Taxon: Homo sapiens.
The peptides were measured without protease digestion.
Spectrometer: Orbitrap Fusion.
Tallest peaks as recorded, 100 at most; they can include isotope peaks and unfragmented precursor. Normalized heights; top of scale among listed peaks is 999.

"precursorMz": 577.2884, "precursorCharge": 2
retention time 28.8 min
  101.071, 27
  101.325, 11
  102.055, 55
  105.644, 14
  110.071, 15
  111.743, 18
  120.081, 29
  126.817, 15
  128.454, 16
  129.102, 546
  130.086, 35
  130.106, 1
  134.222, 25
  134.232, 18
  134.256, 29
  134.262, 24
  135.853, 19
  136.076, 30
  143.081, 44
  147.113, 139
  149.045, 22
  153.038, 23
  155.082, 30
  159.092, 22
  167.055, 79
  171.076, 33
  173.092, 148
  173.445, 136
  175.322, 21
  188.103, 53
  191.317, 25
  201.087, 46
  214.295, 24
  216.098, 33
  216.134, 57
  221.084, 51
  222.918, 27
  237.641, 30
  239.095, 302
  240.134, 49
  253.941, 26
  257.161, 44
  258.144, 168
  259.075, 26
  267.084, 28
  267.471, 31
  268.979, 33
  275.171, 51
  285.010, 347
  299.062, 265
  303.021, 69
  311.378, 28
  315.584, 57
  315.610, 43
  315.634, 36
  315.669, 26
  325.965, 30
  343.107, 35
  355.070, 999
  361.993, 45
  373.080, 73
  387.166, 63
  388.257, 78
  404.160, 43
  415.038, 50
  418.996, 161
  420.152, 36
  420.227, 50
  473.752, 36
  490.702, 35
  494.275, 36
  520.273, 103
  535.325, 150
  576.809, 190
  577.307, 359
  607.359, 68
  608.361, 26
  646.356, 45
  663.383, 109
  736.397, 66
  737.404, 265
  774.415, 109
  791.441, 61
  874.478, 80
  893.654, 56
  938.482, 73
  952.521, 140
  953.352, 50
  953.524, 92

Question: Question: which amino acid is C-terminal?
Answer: Lysine, i.e. K.

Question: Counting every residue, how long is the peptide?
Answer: 9 residues in total.

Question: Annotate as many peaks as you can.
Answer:
147.113,y1 +K
275.171,y2 +Q
388.257,y3 +L
535.325,y4 +F
663.383,y5 +Q
791.441,y6 +Q
938.482,y7 +M(ox)
520.273,y8^2+ +T
216.098,b2 +NT
129.102,y1-H2O
130.086,y1-NH3
257.161,y2-H2O
258.144,y2-NH3
646.356,y5-NH3
774.415,y6-NH3
874.478,y7-CH4SO
188.103,a2
101.071,immonium Q
120.081,immonium F
130.106,y1-H2O isotope

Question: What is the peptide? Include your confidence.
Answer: NTM(ox)QQFLQK
Estimated probability: 0.99

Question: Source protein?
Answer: Protein FAM50A (FAM50A, Q14320), residues 221 to 229.